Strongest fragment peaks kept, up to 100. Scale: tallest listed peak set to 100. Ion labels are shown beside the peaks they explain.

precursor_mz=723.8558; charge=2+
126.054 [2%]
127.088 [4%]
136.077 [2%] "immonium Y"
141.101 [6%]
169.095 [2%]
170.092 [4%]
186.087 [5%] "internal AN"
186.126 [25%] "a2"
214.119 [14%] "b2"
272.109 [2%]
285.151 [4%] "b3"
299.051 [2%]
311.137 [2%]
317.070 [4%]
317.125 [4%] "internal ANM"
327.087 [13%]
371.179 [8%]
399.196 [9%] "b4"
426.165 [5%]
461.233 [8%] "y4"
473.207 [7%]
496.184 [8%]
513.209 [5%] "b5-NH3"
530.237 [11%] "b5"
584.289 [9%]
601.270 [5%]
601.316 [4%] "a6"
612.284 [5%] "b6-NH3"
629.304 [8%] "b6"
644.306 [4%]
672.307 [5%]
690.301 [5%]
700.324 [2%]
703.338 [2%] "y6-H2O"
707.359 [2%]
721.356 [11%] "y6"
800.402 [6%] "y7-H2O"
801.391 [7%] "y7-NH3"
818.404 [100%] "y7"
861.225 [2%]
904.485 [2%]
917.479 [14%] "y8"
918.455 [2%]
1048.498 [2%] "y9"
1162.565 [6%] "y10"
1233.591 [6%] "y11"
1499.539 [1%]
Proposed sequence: NVANMVPPYDQAK (99%)
Calculated mass: 1445.6973 Da; Precursor error: -0.2 ppm; Explained intensity: 70%; Protein match: Carbonic anhydrase (LOC101498889, A0A3Q7K750); Protein positions: 187-199; Species: Cicer arietinum; Neutral mass: 1445.697 Da

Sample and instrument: Biological source: Cicer arietinum. Phenol extraction with methanolic ammonium acetate precipitation, TFE-based in-solution trypsin digestion, TiO2 phosphopeptide enrichment; LC-MS/MS on TripleTOF 6600. The proteins were cleaved with trypsin. Spectra from TripleTOF 6600.